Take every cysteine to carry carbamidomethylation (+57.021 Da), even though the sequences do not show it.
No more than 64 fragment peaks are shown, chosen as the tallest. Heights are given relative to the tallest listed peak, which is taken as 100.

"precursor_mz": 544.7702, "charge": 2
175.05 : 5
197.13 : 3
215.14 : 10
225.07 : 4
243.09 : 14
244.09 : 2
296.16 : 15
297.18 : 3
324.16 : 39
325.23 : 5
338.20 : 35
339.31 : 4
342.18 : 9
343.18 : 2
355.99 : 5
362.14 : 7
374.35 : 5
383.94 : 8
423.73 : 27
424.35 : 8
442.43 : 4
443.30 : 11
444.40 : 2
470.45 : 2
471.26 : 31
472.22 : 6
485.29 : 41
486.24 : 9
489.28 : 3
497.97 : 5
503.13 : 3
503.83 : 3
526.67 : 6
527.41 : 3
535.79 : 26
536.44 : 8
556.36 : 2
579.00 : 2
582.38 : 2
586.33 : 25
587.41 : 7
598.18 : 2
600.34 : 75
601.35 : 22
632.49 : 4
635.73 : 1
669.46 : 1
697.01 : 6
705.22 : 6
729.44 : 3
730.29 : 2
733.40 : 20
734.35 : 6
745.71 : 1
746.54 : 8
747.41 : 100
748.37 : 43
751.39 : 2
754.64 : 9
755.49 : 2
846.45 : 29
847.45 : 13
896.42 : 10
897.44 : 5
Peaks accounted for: 175.05 = y1, 338.20 = y2, 485.29 = y3, 600.34 = y4, 747.41 = y5, 374.35 = y5++, 846.45 = y6, 423.73 = y6++, 243.09 = b2, 342.18 = b3, 489.28 = b4, 751.39 = b6, 729.44 = y5-H2O, 225.07 = b2-H2O, 324.16 = b3-H2O, 471.26 = b4-H2O, 586.33 = b5-H2O, 733.40 = b6-H2O, 896.42 = b7-H2O, 215.14 = a2, 535.79 = precursor-H2O++, 472.22 = b4-H2O 13C, 486.24 = y3 13C, 587.41 = b5-H2O 13C, 601.35 = y4 13C, 734.35 = b6-H2O 13C, 748.37 = y5 13C, 847.45 = y6 13C, 897.44 = b7-H2O 13C
Top candidate: ELVFDFYR - 99%
PTMs: none
Chemical formula: C53H73N11O14
Calculated mass: 1087.5338 Da
Precursor error: -7.3 ppm
Explained intensity: 80%
Bond coverage: 6 of 7
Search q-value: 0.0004
Source protein: NADPH:adrenodoxin oxidoreductase, mitochondrial (CHLRE_13g562550v5, A0A2K3CZ17)
Observed mass: 1087.526 Da

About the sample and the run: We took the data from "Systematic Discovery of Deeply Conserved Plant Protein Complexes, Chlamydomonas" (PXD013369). Sample origin: Chlamydomonas reinhardtii. Sample conditions: run type: fraction series; strain: UTEX 2337 (cell wall-less); material: whole cells; extract: nuclear extract (CelLytic PN kit); method: size exclusion fractionation (BioSep-SEC-s4000), Orbitrap Fusion; fraction: 34. The sample was digested using trypsin. Low-resolution MS/MS; allow 0.5 m/z on fragment masses.